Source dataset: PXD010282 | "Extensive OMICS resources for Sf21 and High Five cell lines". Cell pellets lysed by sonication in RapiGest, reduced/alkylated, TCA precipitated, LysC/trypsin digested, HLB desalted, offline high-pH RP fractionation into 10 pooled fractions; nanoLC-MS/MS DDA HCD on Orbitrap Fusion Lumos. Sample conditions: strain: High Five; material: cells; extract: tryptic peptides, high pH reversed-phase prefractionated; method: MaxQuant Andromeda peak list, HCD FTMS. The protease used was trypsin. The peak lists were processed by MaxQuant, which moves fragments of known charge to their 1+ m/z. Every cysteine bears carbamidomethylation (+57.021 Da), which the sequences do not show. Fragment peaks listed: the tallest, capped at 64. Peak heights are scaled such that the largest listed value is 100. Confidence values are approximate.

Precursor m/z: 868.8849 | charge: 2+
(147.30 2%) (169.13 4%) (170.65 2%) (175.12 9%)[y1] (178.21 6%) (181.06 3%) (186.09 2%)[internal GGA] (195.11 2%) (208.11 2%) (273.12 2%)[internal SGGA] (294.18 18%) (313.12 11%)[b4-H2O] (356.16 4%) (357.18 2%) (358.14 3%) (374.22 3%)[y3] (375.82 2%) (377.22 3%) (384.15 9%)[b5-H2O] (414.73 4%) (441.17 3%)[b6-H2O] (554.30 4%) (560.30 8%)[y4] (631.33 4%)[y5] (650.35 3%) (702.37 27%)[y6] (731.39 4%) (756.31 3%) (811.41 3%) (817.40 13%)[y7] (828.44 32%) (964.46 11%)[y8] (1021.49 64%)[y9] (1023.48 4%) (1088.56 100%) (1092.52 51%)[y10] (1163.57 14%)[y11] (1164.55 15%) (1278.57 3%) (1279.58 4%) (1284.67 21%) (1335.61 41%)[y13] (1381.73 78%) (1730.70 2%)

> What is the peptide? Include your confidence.
ESGGAGDAAGFDAAWQAR (confidence 0.99)